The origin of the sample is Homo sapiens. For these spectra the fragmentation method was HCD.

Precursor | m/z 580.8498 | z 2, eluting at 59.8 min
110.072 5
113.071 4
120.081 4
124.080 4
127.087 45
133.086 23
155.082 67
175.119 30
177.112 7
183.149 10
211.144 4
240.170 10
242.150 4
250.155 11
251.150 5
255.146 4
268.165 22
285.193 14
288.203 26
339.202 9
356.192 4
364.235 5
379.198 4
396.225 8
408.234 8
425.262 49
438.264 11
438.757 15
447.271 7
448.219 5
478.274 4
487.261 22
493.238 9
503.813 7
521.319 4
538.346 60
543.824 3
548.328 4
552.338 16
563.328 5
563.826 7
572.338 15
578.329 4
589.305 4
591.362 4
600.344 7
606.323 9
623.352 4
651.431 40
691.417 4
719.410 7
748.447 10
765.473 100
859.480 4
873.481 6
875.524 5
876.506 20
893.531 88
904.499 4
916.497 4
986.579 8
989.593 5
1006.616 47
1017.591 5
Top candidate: GPLQNLLHIR
Estimated probability: 0.99
Theoretical neutral mass: 1159.6826 Da
Precursor mass error: +2.1 ppm
Bond coverage: 9 of 9
Protein: Glycosylated lysosomal membrane protein (GLMP, Q8WWB7)
Taxon: Homo sapiens
Residues whose order the peaks leave open: none
Assignments: 110.072: H immonium, 127.087: a2, 155.082: b2, 175.119: y1, 183.149: internal PL-28, 211.144: internal PL, 240.170: a3, 242.150: internal LQ, 250.155: b3-18, 251.150: internal LH, 268.165: b3, 288.203: y2, 339.202: internal PLQ, 356.192: internal LQN, 364.235: internal LLH, 379.198: b4-17, 396.225: b4, 408.234: y3-17, 425.262: y3, 438.757: y7-17^2, 447.271: y7^2, 478.274: internal NLLH, 493.238: b5-17, 503.813: y8^2, 521.319: y4-17, 538.346: y4, 543.824: y9-17^2, 552.338: y9^2, 572.338: precursor-17^2, 606.323: b6-17, 623.352: b6, 651.431: y5, 719.410: b7-17, 748.447: y6-17, 765.473: y6, 876.506: y7-17, 893.531: y7, 986.579: b9, 989.593: y8-17, 1006.616: y8